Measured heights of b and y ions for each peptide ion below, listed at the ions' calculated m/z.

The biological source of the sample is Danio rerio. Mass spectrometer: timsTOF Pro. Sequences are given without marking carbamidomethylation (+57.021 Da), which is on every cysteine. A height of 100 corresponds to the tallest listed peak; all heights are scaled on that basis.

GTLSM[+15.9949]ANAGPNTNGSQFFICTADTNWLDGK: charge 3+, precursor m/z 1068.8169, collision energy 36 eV
1314.593, 12 [y(24)++]
1280.558, 50 [y(11)]
1222.053, 29 [y(22)++]
1193.542, 66 [y(21)++]
1120.527, 43 [y(10)]
1037.470, 73 [y(18)++]
1030.462, 41 [b(11)]
1019.479, 40 [y(9)]
980.449, 12 [y(17)++]
948.442, 64 [y(8)]
819.367, 58 [b(9)]
770.859, 50 [y(13)++]
762.345, 10 [b(8)]
732.367, 42 [y(6)]
697.324, 100 [y(12)++]
640.782, 60 [y(11)++]
618.325, 10 [y(5)]
577.265, 13 [b(6)]
432.245, 55 [y(4)]
359.193, 60 [b(4)]
319.161, 13 [y(3)]

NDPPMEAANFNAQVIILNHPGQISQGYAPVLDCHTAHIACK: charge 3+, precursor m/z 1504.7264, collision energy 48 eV
1337.634, 43 [y(24)++]
1097.498, 18 [y(9)]
826.340, 100 [b(8)]
684.266, 18 [b(6)]
555.223, 36 [b(5)]
491.265, 95 [y(4)]
378.181, 36 [y(3)]
327.130, 96 [b(3)]

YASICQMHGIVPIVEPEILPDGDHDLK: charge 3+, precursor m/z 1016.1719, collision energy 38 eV
1569.792, 36 [b(14)]
1348.674, 28 [y(12)]
1260.586, 14 [b(11)]
1122.579, 31 [y(10)]
1097.081, 31 [y(20)++]
1076.052, 14 [b(19)++]
1019.510, 56 [b(18)++]
1009.495, 12 [y(9)]
943.499, 14 [y(17)++]
898.447, 48 [b(16)++]
896.411, 42 [y(8)]
893.965, 36 [y(16)++]
854.354, 49 [b(7)]
849.921, 67 [b(15)++]
799.358, 42 [y(7)]
788.896, 47 [y(14)++]
785.399, 36 [b(14)++]
739.362, 73 [y(13)++]
735.865, 75 [b(13)++]
723.313, 32 [b(6)]
684.331, 37 [y(6)]
679.323, 53 [b(12)++]
674.841, 95 [y(12)++]
630.797, 100 [b(11)++]
627.310, 11 [y(5)]
581.263, 33 [b(10)++]
561.793, 75 [y(10)++]
505.251, 94 [y(9)++]
448.709, 35 [y(8)++]
435.224, 32 [b(4)]
375.224, 11 [y(3)]
322.140, 14 [b(3)]
260.197, 26 [y(2)]

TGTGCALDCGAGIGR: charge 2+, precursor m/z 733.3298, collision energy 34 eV
1149.514, 14 [y(11)]
989.483, 32 [y(10)]
918.446, 83 [y(9)]
805.362, 48 [y(8)]
776.324, 36 [b(8)]
690.335, 93 [y(7)]
661.297, 38 [b(7)]
548.213, 57 [b(6)]
530.305, 36 [y(6)]
477.176, 100 [b(5)]
402.246, 78 [y(4)]
260.124, 91 [b(3)]

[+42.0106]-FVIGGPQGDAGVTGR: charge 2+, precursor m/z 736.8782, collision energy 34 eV
1184.602, 35 [y(13)]
1071.518, 35 [y(12)]
1014.496, 100 [y(11)]
957.475, 80 [y(10)]
860.422, 39 [y(9)]
732.363, 48 [y(8)]
560.315, 80 [y(6)]
489.278, 76 [y(5)]
333.188, 43 [y(3)]
232.140, 74 [y(2)]

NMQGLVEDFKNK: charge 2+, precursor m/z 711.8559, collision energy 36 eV
1177.621, 29 [y(10)]
1049.563, 31 [y(9)]
992.541, 41 [y(8)]
879.457, 11 [y(7)]
780.389, 11 [y(6)]
651.346, 10 [y(5)]
536.319, 100 [y(4)]
431.171, 41 [b(4)]
374.149, 75 [b(3)]
261.156, 47 [y(2)]
246.091, 39 [b(2)]

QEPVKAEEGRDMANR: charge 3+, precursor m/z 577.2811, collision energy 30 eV
819.389, 17 [y(7)]
801.389, 27 [y(14)++]
778.362, 30 [b(14)++]
736.867, 99 [y(13)++]
721.341, 20 [b(13)++]
688.341, 46 [y(12)++]
685.822, 18 [b(12)++]
638.807, 83 [y(11)++]
606.266, 33 [y(5)]
574.759, 100 [y(10)++]
562.788, 19 [b(10)++]
539.241, 21 [y(9)++]
491.239, 53 [y(4)]
474.719, 45 [y(8)++]
454.230, 7 [b(4)]
410.198, 75 [y(7)++]
381.687, 21 [y(6)++]
360.199, 28 [y(3)]
355.161, 15 [b(3)]
258.108, 25 [b(2)]

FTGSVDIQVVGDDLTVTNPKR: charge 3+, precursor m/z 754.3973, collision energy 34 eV
1314.701, 17 [y(12)]
1215.633, 15 [y(11)]
1057.558, 81 [y(20)++]
1007.034, 26 [y(19)++]
978.523, 42 [y(18)++]
935.007, 53 [y(17)++]
928.557, 14 [y(8)]
848.415, 47 [b(8)]
827.960, 25 [y(15)++]
815.473, 82 [y(7)]
771.418, 100 [y(14)++]
720.356, 29 [b(7)]
714.426, 53 [y(6)]
707.388, 14 [y(13)++]
615.357, 31 [y(5)]
608.320, 72 [y(11)++]
607.272, 56 [b(6)]
400.267, 25 [y(3)]

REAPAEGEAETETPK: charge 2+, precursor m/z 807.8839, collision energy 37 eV
1371.602, 63 [b(13)]
1270.555, 18 [b(12)]
1090.490, 63 [y(10)]
1040.464, 39 [b(10)]
911.422, 100 [b(9)]
840.385, 18 [b(8)]
775.383, 41 [y(7)]
711.342, 18 [b(7)]
704.346, 45 [y(6)]
654.321, 53 [b(6)]
575.304, 22 [y(5)]
525.278, 78 [b(5)]
474.256, 53 [y(4)]
357.188, 96 [b(3)]
345.213, 94 [y(3)]
244.166, 18 [y(2)]

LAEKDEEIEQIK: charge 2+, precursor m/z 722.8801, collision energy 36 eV
1298.647, 9 [b(11)]
1260.632, 39 [y(10)]
1185.563, 11 [b(10)]
1131.589, 48 [y(9)]
1057.505, 24 [b(9)]
1003.494, 100 [y(8)]
928.462, 40 [b(8)]
888.467, 51 [y(7)]
815.378, 64 [b(7)]
759.425, 48 [y(6)]
686.336, 46 [b(6)]
630.382, 42 [y(5)]
557.293, 42 [b(5)]
517.298, 71 [y(4)]
442.266, 9 [b(4)]
388.255, 51 [y(3)]
314.171, 27 [b(3)]
260.197, 51 [y(2)]

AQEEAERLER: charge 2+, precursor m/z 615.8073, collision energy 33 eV
1056.496, 73 [b(9)]
1031.512, 29 [y(8)]
902.469, 26 [y(7)]
814.369, 100 [b(7)]
773.426, 26 [y(6)]
702.389, 27 [y(5)]
658.268, 12 [b(6)]
573.347, 14 [y(4)]
529.225, 12 [b(5)]
458.188, 60 [b(4)]
417.246, 70 [y(3)]
329.146, 60 [b(3)]
304.162, 58 [y(2)]

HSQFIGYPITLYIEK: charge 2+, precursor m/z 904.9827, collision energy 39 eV
1257.663, 14 [b(11)]
1196.656, 15 [y(10)]
1144.579, 42 [b(10)]
1139.635, 25 [y(9)]
976.571, 13 [y(8)]
930.447, 13 [b(8)]
833.394, 58 [b(7)]
766.435, 38 [y(6)]
670.331, 100 [b(6)]
665.387, 39 [y(5)]
613.309, 82 [b(5)]
552.303, 14 [y(4)]
500.225, 73 [b(4)]
389.239, 61 [y(3)]
353.157, 14 [b(3)]
276.155, 39 [y(2)]

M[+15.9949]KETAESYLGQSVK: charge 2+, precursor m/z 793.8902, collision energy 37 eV
1439.738, 27 [y(13)]
1341.599, 10 [b(12)]
1311.643, 42 [y(12)]
1182.600, 26 [y(11)]
1081.552, 21 [y(10)]
1069.487, 23 [b(9)]
1010.515, 53 [y(9)]
956.403, 94 [b(8)]
881.473, 38 [y(8)]
794.441, 45 [y(7)]
793.340, 10 [b(7)]
706.308, 60 [b(6)]
631.377, 91 [y(6)]
577.265, 43 [b(5)]
518.293, 85 [y(5)]
506.228, 100 [b(4)]
461.272, 60 [y(4)]
405.180, 34 [b(3)]
333.213, 57 [y(3)]
276.138, 85 [b(2)]
246.181, 52 [y(2)]